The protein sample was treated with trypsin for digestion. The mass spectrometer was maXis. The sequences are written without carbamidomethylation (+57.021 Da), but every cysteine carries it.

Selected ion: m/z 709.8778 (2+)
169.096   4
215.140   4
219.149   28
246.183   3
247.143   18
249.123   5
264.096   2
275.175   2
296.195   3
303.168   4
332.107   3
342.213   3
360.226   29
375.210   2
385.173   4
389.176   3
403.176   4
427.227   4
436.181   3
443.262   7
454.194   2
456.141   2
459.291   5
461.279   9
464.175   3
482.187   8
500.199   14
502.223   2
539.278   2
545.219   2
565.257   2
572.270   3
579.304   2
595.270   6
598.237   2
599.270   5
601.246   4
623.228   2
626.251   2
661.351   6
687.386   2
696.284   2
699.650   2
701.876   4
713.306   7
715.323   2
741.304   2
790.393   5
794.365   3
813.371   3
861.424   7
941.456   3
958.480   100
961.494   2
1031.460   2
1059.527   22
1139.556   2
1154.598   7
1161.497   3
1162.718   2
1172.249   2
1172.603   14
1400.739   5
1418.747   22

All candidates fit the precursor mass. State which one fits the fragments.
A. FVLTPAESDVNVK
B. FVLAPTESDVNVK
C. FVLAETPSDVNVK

Answer: A (FVLTPAESDVNVK).

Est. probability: 99%
What each peak is: 169.10 [int. PA], 215.14 [int. LT], 219.15 [a(2)], 246.18 [y(2)], 247.14 [b(2)], 332.11 [int. ESD], 342.21 [b(3)-H2O], 360.23 [b(3)], 385.17 [int. PAES], 443.26 [b(4)-H2O], 459.29 [y(4)], 461.28 [b(4)], 500.20 [int. PAESD], 661.35 [y(6)], 790.39 [y(7)], 861.42 [y(8)], 941.46 [y(9)-NH3], 958.48 [y(9)], 1059.53 [b(10)], 1154.60 [y(11)-H2O], 1172.60 [y(11)], 1418.75 [p]